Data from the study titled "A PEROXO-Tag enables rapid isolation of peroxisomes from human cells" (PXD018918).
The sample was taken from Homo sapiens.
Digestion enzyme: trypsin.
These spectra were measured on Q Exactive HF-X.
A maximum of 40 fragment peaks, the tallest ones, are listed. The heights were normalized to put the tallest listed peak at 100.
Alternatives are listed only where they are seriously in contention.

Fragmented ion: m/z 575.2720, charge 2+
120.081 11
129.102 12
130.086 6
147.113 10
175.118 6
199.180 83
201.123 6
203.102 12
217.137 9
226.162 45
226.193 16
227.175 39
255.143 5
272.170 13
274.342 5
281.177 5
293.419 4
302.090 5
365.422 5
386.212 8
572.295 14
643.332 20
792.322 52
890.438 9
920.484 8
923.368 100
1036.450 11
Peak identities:
175.118 → y1+
272.170 → y2+
386.212 → y3+
572.295 → y4+
643.332 → y5+
792.322 → y6+
923.368 → y7+
1036.450 → y8+
227.175 → b2+
255.143 → y2-NH3+
199.180 → a2+
Ranking:
#1 IIMC(mmts)AWNPR [firm, 99%]
Modifications: methylthio (MMTS) blocking on C4 | Formula: C50H80N14O11S3 | Theoretical neutral mass: 1148.5293 Da | Share of listed intensity explained: 68% | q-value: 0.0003